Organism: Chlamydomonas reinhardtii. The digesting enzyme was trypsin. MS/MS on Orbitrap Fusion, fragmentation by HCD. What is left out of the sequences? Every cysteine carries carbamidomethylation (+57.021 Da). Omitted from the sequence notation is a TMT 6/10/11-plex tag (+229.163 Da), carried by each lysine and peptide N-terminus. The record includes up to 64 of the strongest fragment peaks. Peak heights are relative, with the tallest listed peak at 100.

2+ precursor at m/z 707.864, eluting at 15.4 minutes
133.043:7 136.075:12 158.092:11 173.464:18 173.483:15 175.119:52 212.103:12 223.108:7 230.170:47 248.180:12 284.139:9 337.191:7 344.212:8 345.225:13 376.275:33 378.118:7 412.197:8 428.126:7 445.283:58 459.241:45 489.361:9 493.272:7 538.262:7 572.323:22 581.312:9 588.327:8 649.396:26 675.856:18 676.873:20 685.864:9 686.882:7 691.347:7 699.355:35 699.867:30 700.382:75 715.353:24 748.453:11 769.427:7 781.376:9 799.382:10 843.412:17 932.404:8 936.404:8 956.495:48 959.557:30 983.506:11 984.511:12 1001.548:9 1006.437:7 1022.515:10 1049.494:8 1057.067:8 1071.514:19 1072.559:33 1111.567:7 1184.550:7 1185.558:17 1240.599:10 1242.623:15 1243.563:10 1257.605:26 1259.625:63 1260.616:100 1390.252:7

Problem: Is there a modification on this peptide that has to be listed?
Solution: None.

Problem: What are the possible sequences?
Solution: NDIQPWQER (good, 90%)

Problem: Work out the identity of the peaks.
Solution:
m/z 158.09: y1-17
m/z 175.12: y1
m/z 230.17: cleaved tag
m/z 344.21: b1
m/z 412.20: internal-QPW
m/z 459.24: b2
m/z 572.32: b3
m/z 699.36: prec-17^2+
m/z 700.38: b4
m/z 715.35: y5
m/z 843.41: y6
m/z 956.50: y7
m/z 983.51: b6
m/z 984.51: b6 iso1
m/z 1071.51: y8
m/z 1111.57: b7
m/z 1240.60: b8

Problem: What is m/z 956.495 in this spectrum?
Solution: It is y7 at m/z 956.495: the last 7 residues (IQPWQER), charge 1+.

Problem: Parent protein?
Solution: Photosystem II CP43 reaction center protein (psbC, P10898), residues 370 to 378.

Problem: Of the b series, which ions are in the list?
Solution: b1, b2, b3, b4, b6, b7 and b8.